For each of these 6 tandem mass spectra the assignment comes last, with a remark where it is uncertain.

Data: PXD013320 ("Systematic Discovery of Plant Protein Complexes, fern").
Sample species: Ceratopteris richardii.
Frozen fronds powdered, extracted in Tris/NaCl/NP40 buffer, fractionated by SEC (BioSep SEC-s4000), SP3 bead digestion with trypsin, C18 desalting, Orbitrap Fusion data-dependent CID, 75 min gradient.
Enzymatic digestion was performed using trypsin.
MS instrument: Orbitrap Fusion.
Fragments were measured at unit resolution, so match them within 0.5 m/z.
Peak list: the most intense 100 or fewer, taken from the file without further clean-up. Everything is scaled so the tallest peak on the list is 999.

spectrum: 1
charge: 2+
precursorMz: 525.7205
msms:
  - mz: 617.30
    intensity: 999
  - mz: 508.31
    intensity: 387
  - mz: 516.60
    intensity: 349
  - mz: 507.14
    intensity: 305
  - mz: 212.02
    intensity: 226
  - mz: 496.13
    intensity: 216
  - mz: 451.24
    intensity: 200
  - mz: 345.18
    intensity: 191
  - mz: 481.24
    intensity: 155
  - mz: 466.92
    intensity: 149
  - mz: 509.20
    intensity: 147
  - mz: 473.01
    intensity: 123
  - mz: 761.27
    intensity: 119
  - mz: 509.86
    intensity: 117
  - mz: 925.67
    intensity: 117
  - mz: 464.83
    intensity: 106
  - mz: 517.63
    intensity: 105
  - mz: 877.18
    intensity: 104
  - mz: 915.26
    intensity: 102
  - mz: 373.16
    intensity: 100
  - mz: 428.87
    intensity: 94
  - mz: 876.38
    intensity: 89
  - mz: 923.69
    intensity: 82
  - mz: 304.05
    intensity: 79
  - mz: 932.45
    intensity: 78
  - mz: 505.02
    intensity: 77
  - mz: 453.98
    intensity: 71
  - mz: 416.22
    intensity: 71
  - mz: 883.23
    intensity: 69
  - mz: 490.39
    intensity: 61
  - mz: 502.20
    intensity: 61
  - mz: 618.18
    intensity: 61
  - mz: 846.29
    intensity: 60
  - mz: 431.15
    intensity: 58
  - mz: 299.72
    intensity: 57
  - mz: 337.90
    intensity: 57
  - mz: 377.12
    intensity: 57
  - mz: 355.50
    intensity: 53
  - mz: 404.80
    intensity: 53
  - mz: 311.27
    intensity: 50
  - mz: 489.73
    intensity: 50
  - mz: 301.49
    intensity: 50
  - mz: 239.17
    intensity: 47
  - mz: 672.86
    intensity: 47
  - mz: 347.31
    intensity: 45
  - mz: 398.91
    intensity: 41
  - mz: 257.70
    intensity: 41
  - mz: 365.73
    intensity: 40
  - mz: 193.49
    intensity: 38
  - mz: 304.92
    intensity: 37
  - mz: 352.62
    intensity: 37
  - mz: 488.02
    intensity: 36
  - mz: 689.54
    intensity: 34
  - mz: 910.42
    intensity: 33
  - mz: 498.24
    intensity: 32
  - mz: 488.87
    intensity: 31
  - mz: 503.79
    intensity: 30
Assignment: unknown

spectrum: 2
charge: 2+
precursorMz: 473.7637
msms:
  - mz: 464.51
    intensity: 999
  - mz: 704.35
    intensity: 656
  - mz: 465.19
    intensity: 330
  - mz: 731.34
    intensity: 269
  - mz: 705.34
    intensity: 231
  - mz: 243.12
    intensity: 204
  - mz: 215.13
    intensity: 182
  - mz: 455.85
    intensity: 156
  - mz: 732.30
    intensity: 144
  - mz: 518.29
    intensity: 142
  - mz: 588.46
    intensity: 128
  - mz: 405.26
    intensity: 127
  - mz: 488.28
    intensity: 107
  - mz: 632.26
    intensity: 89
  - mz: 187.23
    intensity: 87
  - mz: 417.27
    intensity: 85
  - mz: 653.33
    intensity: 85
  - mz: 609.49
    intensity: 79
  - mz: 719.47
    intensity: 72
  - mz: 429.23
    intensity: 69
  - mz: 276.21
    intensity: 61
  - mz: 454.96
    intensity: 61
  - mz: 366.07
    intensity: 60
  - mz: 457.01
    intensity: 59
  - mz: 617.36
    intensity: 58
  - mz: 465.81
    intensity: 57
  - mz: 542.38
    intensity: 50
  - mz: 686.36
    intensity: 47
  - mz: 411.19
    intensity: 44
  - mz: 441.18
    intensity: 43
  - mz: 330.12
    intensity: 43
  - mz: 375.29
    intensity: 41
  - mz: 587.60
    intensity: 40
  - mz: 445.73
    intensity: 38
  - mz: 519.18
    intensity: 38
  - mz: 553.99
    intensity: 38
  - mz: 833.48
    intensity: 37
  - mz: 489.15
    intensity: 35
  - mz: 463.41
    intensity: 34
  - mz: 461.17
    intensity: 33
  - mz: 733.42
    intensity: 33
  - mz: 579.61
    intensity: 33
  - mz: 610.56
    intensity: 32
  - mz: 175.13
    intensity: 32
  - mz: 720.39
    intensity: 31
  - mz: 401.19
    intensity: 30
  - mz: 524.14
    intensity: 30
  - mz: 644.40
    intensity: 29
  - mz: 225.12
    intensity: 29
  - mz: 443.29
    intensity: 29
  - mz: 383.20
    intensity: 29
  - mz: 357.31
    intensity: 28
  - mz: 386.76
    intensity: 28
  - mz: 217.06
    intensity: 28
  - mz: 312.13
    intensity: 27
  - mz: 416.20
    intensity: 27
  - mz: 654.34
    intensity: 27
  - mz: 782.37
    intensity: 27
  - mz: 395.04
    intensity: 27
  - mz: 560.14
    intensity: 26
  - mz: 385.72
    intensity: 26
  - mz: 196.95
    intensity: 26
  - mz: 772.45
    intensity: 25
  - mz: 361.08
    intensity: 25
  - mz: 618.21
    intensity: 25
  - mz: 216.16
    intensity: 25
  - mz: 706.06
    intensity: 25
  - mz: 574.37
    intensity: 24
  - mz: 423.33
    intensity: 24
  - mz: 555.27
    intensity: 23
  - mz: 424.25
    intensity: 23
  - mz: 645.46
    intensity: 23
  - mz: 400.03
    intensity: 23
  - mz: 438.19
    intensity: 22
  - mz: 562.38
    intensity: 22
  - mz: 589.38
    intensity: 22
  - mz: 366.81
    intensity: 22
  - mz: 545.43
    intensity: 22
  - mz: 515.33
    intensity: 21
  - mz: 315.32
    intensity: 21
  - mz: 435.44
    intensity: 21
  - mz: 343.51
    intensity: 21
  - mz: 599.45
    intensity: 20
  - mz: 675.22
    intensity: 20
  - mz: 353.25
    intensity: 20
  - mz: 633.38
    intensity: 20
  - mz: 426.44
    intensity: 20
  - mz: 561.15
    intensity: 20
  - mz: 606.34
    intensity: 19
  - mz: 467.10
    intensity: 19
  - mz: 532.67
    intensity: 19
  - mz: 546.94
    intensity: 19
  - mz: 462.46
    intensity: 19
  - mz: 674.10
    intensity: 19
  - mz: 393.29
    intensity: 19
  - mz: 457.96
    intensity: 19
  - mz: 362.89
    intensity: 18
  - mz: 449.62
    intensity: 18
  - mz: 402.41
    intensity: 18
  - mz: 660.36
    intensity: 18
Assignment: LESVLTER (probable)
Order not shown by the fragments: T6-E7
Fragment ions:
175.13 y1
215.13 a2
225.12 b2-H2O
243.12 b2
312.13 b3-H2O
330.12 b3
405.26 y3
411.19 b4-H2O
417.27 y7 2+
429.23 b4
464.51 precursor-H2O 2+
518.29 y4
519.18 y4 isotope
542.38 b5
617.36 y5
618.21 y5 isotope
686.36 y6-H2O
704.35 y6
705.34 y6 isotope
772.45 b7
833.48 y7

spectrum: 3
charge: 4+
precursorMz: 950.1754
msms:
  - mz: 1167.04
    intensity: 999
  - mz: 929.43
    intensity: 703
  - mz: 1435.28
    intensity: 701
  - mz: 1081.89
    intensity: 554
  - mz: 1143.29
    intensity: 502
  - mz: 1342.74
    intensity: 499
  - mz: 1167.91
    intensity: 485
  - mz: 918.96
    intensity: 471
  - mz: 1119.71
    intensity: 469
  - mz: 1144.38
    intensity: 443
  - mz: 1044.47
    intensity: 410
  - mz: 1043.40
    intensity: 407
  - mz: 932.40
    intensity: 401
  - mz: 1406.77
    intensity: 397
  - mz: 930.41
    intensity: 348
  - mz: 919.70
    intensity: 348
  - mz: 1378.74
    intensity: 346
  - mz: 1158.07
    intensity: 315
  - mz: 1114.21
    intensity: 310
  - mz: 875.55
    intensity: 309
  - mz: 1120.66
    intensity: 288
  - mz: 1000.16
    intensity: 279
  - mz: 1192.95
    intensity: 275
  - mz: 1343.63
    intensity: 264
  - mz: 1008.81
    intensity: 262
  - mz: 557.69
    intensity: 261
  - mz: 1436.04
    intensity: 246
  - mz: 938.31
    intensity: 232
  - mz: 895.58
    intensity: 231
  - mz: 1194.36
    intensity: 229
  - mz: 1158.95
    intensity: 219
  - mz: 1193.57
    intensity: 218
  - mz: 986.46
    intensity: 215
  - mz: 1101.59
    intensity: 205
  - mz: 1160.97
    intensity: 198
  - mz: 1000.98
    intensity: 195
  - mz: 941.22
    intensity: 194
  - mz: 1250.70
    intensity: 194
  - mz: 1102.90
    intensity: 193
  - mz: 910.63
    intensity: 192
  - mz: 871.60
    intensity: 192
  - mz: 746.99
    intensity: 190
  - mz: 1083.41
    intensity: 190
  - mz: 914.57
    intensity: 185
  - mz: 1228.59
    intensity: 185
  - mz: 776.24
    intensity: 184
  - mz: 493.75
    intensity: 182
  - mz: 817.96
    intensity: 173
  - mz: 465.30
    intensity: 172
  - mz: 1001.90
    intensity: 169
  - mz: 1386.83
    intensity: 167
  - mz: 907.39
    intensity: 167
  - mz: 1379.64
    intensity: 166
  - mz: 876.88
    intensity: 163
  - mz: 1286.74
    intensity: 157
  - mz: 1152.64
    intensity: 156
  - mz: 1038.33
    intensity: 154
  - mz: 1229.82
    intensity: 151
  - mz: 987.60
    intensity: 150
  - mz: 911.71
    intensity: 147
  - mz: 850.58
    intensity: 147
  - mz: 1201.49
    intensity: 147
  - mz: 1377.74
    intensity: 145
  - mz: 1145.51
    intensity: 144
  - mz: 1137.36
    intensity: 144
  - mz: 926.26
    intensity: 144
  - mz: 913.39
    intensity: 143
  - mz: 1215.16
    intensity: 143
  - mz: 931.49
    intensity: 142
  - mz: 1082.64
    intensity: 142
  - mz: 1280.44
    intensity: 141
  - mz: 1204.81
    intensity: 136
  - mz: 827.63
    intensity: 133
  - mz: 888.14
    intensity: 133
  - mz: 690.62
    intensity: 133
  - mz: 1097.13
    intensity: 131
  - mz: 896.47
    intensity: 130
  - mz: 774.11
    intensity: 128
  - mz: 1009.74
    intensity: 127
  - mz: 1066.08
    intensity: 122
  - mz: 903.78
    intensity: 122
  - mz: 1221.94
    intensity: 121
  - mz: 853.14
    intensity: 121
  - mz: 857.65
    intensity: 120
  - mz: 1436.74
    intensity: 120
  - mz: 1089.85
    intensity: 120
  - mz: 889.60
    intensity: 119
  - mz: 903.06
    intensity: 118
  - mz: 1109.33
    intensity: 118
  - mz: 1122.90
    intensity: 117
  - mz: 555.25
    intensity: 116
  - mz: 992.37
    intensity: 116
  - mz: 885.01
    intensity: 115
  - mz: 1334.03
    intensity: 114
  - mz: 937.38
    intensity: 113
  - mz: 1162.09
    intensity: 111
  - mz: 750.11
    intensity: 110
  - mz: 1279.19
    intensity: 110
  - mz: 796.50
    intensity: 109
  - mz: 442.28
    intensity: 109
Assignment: unknown

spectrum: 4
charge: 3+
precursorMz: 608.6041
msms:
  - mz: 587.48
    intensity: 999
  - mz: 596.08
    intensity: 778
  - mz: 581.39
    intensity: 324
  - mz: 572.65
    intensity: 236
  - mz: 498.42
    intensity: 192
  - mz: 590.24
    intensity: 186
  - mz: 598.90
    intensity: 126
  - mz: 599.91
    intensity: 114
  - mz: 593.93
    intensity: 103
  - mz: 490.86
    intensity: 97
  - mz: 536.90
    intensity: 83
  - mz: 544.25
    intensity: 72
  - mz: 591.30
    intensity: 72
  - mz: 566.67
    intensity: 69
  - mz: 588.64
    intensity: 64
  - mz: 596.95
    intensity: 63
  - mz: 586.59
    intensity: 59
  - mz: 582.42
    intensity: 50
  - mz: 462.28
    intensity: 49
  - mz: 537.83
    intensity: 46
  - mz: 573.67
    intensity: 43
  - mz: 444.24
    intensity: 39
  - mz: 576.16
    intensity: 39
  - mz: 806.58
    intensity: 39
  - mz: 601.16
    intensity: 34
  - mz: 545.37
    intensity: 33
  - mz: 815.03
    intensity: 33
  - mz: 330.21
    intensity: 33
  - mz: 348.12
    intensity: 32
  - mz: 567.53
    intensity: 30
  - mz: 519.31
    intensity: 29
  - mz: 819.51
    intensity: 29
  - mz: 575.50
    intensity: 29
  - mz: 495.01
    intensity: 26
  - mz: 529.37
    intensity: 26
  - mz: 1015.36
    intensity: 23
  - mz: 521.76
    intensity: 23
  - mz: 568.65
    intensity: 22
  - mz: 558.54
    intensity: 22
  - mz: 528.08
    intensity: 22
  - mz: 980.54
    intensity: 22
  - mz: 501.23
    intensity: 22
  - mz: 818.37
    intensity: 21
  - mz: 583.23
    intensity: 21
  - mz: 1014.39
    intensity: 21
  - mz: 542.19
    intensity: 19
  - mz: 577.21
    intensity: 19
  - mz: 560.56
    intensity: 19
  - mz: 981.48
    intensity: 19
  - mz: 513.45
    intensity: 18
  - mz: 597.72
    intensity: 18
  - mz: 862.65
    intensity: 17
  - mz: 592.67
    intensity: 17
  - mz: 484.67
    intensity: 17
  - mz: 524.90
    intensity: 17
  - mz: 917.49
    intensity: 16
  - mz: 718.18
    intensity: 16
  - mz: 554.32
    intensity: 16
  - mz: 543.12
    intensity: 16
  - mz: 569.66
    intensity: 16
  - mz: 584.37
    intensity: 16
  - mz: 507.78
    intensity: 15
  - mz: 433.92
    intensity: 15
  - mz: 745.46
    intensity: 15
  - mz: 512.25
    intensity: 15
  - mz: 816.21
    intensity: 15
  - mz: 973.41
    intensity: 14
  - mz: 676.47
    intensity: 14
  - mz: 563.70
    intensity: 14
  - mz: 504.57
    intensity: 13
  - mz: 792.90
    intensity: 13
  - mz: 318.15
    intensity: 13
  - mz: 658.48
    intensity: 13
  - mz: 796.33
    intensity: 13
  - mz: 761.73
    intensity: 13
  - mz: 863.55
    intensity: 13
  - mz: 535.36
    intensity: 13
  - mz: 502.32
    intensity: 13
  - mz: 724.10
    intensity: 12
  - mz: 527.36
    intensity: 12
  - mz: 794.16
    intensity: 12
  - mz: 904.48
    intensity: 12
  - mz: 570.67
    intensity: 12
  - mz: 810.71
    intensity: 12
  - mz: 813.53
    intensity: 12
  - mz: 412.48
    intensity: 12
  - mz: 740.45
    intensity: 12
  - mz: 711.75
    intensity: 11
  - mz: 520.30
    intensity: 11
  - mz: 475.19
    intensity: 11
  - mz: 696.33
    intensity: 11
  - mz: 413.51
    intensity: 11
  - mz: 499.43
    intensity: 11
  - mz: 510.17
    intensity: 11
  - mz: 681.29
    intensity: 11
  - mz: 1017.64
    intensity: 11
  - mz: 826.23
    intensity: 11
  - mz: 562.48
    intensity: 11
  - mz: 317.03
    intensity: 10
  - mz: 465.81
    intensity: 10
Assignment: none found

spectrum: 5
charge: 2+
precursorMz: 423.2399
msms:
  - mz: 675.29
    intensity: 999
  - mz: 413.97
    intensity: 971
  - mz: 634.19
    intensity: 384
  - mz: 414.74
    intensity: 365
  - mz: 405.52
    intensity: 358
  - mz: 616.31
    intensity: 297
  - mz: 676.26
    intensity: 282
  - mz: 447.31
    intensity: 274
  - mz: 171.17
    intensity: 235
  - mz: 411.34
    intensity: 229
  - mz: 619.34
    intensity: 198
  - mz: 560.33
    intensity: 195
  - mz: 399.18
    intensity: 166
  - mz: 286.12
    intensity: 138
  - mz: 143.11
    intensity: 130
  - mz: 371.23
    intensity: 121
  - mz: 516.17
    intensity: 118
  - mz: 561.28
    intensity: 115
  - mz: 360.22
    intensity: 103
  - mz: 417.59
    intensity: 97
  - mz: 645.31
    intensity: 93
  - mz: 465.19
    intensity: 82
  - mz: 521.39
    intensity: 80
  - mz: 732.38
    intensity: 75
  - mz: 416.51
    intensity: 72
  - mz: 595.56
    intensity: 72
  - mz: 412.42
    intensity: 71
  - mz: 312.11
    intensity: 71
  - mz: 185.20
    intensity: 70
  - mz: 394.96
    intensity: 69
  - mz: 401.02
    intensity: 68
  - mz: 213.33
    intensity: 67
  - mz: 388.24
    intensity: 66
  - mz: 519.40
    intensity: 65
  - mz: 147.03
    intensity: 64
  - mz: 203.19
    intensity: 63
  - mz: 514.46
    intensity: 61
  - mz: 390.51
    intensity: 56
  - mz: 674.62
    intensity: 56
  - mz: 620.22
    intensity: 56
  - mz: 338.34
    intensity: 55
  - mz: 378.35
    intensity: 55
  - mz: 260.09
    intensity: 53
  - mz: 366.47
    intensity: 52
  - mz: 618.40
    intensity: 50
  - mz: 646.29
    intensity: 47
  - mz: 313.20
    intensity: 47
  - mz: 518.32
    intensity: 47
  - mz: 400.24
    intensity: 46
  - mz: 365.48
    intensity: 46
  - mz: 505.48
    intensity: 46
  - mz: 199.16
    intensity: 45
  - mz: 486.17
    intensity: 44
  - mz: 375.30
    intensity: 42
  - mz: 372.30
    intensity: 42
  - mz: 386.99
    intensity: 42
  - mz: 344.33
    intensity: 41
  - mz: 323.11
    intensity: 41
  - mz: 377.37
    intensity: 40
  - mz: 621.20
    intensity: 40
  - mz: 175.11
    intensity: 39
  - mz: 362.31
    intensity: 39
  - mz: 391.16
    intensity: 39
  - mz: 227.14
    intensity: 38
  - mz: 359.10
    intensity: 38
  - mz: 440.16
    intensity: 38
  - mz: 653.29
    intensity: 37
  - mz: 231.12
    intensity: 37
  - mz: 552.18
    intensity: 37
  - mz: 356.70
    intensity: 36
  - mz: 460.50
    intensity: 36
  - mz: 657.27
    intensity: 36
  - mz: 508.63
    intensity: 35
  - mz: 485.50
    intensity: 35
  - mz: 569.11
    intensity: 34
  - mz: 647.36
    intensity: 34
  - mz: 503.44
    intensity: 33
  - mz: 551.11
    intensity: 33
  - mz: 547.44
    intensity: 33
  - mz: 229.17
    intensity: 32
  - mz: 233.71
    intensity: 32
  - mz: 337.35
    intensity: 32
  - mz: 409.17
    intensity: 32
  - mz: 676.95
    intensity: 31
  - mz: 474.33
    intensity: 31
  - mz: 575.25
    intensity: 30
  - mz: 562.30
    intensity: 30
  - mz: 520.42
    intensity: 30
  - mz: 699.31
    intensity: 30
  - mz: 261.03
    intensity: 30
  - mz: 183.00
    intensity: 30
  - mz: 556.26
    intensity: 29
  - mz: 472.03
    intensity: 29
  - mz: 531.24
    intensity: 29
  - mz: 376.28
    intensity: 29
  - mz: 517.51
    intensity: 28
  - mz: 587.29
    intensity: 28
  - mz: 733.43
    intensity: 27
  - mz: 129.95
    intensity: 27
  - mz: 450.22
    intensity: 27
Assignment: GLDLSVNK (probable)
Order not shown by the fragments: G1-L2, V6-N7
Fragment ions:
143.11 a2
147.03 y1
171.17 b2
286.12 b3
360.22 y3
371.23 a4
399.18 b4
400.24 b4 isotope
413.97 precursor-H2O 2+
447.31 y4
486.17 b5
560.33 y5
675.29 y6
676.26 y6 isotope
699.31 b7

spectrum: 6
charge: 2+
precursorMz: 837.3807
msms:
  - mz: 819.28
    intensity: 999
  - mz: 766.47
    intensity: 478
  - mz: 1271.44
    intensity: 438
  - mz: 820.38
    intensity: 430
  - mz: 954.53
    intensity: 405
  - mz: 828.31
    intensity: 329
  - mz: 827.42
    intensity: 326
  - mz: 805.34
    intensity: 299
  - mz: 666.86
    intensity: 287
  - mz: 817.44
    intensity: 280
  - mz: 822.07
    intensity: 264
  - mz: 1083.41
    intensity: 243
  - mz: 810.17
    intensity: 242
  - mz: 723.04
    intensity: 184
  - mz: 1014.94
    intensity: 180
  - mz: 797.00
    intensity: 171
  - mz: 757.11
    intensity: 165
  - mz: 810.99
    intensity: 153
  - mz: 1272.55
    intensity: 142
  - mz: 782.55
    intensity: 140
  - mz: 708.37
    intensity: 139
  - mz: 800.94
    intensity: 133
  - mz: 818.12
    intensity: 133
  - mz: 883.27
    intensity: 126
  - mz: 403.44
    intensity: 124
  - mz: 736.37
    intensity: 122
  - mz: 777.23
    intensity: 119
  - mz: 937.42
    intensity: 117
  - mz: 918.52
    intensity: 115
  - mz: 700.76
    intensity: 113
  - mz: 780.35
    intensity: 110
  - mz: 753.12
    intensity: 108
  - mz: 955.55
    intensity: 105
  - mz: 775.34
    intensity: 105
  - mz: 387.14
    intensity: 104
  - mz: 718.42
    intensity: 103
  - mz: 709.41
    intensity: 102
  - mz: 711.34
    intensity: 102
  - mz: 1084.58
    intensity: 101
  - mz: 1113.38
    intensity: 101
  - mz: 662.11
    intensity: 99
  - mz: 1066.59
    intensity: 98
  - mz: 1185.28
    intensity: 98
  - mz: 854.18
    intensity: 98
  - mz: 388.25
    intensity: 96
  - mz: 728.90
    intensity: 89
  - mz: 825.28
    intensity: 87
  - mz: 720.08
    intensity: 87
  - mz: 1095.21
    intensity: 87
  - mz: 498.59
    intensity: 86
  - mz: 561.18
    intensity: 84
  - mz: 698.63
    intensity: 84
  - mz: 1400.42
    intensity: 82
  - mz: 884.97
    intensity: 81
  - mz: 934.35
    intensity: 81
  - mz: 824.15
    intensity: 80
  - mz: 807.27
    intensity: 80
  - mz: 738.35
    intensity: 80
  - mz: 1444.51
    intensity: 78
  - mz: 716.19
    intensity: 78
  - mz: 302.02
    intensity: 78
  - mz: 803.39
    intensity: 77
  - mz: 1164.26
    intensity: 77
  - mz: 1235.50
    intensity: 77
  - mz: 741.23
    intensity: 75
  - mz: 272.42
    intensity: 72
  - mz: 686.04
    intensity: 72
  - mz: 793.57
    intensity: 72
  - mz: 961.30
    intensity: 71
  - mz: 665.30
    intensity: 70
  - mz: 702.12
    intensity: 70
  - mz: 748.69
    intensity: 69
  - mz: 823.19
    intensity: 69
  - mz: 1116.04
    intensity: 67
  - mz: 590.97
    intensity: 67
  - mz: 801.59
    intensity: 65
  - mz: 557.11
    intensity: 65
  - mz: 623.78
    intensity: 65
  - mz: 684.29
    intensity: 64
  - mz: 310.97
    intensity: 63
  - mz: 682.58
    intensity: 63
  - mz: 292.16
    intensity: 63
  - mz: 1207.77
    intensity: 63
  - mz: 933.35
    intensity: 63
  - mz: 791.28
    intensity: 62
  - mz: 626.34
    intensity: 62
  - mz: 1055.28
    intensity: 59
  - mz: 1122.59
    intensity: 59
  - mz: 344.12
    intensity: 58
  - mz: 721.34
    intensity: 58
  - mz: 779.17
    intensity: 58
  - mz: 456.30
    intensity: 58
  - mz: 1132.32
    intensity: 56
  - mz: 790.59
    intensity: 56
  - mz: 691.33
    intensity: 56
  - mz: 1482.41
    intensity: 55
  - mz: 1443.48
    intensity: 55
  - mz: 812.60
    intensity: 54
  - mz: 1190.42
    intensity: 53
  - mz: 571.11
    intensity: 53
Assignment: none found